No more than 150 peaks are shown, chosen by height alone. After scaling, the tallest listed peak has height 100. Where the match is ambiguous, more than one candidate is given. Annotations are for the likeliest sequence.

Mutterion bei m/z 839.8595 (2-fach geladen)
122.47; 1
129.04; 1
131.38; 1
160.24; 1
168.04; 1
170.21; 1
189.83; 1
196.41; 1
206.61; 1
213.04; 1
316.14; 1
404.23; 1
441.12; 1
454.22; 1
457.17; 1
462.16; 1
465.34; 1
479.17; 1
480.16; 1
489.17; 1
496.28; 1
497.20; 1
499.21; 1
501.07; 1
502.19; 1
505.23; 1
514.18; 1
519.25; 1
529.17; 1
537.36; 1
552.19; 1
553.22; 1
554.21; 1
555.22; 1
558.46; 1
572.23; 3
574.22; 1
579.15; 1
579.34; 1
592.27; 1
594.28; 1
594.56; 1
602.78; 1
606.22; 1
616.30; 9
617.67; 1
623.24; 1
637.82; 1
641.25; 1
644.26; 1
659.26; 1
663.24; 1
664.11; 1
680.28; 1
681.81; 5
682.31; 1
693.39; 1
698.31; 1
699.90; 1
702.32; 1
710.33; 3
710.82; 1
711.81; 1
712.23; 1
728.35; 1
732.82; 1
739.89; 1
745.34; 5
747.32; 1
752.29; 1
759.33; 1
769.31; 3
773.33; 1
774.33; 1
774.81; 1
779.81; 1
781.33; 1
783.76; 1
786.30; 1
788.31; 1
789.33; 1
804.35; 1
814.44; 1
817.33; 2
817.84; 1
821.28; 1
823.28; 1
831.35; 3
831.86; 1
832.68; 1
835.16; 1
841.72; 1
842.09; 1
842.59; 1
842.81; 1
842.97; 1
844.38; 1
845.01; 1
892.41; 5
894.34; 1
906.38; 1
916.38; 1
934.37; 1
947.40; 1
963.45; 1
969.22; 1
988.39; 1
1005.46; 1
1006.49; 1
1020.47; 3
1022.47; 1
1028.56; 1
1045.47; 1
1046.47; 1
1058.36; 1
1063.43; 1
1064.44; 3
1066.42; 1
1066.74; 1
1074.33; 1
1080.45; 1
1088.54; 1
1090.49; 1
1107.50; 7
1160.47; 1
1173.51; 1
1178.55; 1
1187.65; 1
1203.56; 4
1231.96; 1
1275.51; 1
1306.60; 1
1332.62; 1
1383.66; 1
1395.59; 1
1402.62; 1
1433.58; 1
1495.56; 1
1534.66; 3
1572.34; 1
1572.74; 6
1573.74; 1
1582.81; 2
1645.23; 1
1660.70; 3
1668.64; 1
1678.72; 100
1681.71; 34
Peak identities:
mz,ion
1678.72,p
616.30,y6
1107.50,y10
745.34,y7
892.41,y8
681.81,y13++
710.33,y14++
572.23,b7
1020.47,y9
769.31,b9-H2O
1534.66,y15
831.35,p-NH3++
554.21,b7-H2O
934.37,b10
641.25,b8-H2O
1402.62,y14-NH3
710.82,y14++ M+1
1063.43,b11
555.22,b7-H2O M+1
906.38,a10
682.31,y13++ M+1
759.33,y15-NH3++
1160.47,b12
831.86,p-NH3++ M+1
519.25,y5
1433.58,b15
1090.49,y10-NH3
659.26,b8
1275.51,b13
1178.55,y11
916.38,b10-H2O
Assignment: GSDGPSASQFEPDSAAR
Reliability: very strong
Modified residues: none | Calculated mass: 1677.7231 Da | Mass error: -11.1 ppm | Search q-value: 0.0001 | Protein's organism: Periconia digitata | Precursor neutral mass: 1677.704 Da

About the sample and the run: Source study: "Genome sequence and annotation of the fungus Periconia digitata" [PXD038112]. The sample under study is from Periconia digitata. The sample: strain: Y3 (CNCM I-4278); material: mycelium. The proteins were cleaved with trypsin. MS instrument: timsTOF Pro.